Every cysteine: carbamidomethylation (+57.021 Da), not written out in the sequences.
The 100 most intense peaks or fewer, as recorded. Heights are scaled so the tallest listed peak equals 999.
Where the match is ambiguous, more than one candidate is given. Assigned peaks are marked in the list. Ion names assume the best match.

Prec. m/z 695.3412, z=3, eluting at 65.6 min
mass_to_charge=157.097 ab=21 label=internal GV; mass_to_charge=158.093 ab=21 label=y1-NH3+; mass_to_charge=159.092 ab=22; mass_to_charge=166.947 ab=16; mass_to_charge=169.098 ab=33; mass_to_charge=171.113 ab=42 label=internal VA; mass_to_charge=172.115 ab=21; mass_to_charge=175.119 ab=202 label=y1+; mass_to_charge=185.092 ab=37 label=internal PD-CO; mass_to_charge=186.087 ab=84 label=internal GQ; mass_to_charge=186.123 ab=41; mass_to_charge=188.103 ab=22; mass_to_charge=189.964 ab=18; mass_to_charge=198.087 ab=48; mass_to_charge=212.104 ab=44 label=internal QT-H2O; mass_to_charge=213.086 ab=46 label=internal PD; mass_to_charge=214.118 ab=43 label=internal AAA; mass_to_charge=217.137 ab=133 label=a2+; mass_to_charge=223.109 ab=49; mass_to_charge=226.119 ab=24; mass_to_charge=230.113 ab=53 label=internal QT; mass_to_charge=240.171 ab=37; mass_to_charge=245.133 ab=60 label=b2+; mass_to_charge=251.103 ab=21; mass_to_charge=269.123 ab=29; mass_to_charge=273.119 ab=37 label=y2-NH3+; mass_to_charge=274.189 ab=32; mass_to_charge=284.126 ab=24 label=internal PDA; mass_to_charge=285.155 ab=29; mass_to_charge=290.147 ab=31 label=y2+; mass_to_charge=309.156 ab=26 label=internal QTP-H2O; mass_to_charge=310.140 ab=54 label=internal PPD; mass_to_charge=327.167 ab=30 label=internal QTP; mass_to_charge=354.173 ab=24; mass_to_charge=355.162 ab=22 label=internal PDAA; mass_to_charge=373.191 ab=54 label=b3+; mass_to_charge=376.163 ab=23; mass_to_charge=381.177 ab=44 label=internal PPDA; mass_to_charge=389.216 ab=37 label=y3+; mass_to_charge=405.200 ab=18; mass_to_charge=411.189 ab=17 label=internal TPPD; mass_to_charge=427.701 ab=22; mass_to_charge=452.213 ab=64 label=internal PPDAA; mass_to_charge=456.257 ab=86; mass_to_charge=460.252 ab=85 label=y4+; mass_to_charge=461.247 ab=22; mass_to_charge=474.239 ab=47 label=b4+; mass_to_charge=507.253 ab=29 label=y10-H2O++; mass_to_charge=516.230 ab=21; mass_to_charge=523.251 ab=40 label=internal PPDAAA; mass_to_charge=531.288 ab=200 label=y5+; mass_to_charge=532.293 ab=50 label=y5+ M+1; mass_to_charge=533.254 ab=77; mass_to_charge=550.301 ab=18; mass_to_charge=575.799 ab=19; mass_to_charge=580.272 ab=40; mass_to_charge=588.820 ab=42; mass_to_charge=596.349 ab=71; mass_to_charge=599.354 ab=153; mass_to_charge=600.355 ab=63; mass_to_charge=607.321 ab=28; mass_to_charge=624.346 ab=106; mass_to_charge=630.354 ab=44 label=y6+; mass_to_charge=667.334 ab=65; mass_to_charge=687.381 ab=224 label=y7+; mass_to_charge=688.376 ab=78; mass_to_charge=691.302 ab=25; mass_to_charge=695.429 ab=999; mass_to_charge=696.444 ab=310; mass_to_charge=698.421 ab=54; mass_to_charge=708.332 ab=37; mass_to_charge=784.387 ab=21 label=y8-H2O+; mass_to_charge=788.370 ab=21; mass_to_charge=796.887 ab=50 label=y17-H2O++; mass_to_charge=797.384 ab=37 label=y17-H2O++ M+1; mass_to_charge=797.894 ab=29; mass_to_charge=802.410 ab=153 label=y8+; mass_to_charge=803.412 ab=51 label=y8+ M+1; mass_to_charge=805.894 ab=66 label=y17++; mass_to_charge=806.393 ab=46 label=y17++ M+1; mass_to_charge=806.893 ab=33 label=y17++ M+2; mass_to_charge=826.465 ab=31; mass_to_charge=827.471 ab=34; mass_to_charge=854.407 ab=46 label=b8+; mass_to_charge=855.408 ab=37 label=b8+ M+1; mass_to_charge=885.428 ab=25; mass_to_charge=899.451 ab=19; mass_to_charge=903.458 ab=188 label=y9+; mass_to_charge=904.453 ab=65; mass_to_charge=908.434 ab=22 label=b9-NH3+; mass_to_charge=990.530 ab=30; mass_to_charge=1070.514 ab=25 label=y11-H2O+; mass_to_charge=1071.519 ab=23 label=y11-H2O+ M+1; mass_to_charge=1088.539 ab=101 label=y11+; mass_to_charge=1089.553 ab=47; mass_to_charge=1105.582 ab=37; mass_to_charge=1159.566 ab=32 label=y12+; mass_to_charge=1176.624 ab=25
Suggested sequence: MLQTPPDAAAGQTDGVAAVDR (confident, 99%)
Mods: none
Molecular formula: C86H142N26O32S
Calculated mass: 2083.0004 Da
Error: +0.6 ppm
Explained intensity: 47%
Cleavages seen: 15 of 20
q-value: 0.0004
Protein: Transcriptional regulator, IclR family (Rmet_4432, Q1LEX9)
Position in protein: 83-103
Organism: Cupriavidus metallidurans
Precursor neutral mass: 2083.002 Da
Peptide ends: one end was not made by the enzyme

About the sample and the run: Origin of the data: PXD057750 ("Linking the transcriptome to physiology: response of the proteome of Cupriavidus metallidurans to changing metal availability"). Species sampled: Cupriavidus metallidurans CH34. Sample details: medium: Tris-buffered mineral salt medium with sodium gluconate. Protein cleavage by trypsin. Spectra were acquired by HCD fragmentation; the instrument was Orbitrap Exploris 480.